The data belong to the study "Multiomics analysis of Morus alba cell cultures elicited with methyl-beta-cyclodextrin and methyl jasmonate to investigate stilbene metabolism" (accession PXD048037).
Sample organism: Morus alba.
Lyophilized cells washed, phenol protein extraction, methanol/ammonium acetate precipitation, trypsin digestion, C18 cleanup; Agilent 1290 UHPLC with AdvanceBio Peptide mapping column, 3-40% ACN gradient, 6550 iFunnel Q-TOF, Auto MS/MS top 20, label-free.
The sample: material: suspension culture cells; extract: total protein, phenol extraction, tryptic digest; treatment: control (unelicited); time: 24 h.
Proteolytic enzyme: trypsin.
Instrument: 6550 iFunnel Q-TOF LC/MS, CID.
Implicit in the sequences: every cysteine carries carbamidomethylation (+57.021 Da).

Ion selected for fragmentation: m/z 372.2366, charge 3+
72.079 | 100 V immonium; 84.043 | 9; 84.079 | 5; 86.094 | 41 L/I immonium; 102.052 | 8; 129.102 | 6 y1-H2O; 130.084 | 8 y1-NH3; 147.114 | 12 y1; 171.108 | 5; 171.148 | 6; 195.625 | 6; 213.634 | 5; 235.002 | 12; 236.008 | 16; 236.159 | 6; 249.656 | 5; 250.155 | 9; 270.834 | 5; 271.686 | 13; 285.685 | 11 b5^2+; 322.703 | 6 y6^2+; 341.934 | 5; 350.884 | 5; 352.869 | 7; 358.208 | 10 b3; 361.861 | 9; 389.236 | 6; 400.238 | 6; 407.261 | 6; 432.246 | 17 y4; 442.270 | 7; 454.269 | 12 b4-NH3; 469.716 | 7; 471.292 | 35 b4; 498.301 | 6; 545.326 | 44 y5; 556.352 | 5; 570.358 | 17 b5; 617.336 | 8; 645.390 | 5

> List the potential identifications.
* KTQLVLDAVK: 0.90

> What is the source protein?
Putative oxidoreductase (L484_016457, W9R5M8, Morus notabilis), residues 337 to 346 (other genes whose proteins hold it: 1).

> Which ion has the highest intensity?
The peak at m/z 72.079 comes from V immonium, that is, the immonium ion of valine.

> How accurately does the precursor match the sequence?
Since the calculated m/z is 372.2325, the error works out to +10.9 ppm.

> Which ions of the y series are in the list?
y1, y4, y5 and y6.